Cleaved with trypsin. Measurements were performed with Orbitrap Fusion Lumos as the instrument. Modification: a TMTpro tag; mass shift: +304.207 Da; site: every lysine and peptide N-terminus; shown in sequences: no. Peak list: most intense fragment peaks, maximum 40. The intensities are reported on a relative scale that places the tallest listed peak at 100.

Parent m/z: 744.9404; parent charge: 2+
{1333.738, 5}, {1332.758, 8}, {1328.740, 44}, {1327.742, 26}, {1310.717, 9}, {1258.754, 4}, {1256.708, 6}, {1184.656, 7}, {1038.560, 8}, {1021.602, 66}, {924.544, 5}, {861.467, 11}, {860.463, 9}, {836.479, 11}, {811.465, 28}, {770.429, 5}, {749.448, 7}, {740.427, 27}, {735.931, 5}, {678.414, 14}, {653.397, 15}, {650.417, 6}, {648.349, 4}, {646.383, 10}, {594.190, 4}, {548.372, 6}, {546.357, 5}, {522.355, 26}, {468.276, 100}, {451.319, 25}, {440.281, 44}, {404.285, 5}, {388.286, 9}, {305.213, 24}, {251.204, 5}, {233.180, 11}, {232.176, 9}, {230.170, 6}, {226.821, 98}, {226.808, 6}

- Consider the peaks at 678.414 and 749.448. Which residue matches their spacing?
  Observed difference: 71.034. Matching residue: alanine (A). Residue mass: 71.037.

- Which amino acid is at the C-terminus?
  Lysine (K)

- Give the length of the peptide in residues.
  8 residues long.

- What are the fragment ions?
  {"451.319": "y1", "522.355": "y2", "653.397": "y3", "740.427": "y4", "811.465": "y5", "924.544": "y6", "1021.602": "y7", "468.276": "b1", "678.414": "b3", "749.448": "b4", "836.479": "b5", "1038.560": "b7", "440.281": "a1", "650.417": "a3", "735.931": "precursor-H2O++", "305.213": "cleaved tag"}

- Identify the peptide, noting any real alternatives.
  #1 YPIASMAK: almost certain, 99%

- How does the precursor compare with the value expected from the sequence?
  The mass error is -0.3 ppm, as the calculated m/z is 744.9406.

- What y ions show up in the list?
  y1, y2, y3, y4, y5, y6 and y7.